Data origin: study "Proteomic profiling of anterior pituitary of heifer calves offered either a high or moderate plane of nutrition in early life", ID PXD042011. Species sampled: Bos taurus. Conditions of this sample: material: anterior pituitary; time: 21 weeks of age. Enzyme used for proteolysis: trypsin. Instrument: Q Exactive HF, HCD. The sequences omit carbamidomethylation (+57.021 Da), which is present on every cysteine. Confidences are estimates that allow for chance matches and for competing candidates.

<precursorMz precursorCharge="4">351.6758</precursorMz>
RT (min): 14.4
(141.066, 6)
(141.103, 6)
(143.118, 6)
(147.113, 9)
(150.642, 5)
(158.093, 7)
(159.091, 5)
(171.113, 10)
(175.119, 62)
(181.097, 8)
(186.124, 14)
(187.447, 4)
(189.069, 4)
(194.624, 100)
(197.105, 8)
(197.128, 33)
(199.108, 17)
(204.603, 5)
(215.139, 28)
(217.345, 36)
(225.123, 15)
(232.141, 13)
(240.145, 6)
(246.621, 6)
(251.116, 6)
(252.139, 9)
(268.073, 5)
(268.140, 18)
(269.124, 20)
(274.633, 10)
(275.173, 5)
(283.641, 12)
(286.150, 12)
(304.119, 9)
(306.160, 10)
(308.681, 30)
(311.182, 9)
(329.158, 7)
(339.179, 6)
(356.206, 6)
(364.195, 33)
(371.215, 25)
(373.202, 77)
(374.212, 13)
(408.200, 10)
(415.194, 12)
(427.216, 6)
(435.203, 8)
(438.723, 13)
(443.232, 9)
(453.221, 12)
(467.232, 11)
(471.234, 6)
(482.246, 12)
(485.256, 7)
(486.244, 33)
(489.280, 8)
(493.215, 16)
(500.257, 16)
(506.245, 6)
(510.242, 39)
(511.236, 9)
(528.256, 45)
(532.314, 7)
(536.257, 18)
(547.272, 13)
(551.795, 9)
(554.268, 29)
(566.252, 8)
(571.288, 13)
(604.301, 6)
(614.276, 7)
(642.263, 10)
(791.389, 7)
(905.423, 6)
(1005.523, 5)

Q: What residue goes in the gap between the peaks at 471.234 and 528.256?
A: A difference of 57.022 is observed; it matches glycine (G), residue mass 57.021.

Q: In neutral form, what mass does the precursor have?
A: 1402.674 Da, the result of (m/z minus 1.00728) times 4.

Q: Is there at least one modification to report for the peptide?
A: None to report.

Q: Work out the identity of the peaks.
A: 158.09 y1-NH3; 175.12 y1; 189.07 internal GM; 194.62 y3^2+; 252.14 y4^2+; 268.14 b2-H2O; 269.12 b2-NH3; 286.15 b2; 308.68 y5^2+; 329.16 internal DGR; 339.18 b3-H2O; 364.20 y6-H2O^2+; 371.22 y3-NH3; 373.20 y6^2+; 438.72 y7^2+; 453.22 b4-H2O; 467.23 y8^2+; 471.23 b4; 485.26 y4-H2O; 486.24 y4-NH3; 500.26 a5; 510.24 b5-H2O; 528.26 b5; 642.26 b6-NH3

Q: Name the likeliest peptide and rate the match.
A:
1. ERANGMELDGRR: 0.99

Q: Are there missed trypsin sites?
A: 2, after R2 and R11.